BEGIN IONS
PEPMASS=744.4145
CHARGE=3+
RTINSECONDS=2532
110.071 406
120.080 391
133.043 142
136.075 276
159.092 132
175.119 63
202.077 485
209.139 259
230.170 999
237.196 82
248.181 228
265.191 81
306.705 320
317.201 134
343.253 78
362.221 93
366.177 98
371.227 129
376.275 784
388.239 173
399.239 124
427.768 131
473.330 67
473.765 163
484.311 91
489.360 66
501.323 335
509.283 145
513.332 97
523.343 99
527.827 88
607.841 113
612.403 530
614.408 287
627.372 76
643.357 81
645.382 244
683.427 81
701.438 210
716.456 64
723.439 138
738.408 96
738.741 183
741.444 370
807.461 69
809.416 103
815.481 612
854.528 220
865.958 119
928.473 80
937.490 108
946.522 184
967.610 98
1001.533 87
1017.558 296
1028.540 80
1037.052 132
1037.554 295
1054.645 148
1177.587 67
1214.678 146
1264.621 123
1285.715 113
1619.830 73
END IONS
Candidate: [TMT6plex]-SALLSNMACSLIEHK[TMT6plex]R (prob. 0.99)
Monoisotopic mass: 2230.2332 Da
Mass error: -5.2 ppm
Protein match: Large ribosomal subunit protein bL17 (rplQ, A0A0N0ZUD8)
Protein positions: 18-33
Observed mass: 2230.222 Da
Residues whose order the peaks leave open: C9-K15
Labelled peaks:
110.071: imm(H)
175.119: y1
230.170: intact tag
317.201: b1
388.239: b2
473.330: a3
501.323: b3
607.841: y8++
614.408: b4
643.357: y9++
683.427: b5-H2O
701.438: b5
738.408: p-H2O+++
738.741: p-NH3+++
809.416: y12++
815.481: b6
865.958: y13++
946.522: b7
1017.558: b8
1214.678: y8
1285.715: y9

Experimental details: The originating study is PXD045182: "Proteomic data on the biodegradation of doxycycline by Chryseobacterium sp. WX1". Source organism: Chryseobacterium sp. P567. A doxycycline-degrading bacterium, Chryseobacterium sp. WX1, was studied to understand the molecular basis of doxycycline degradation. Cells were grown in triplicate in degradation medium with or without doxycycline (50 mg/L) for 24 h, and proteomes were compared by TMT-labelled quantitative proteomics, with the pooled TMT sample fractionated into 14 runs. For digestion, trypsin was used. Spectra were recorded on Orbitrap Exploris 480 using HCD fragmentation.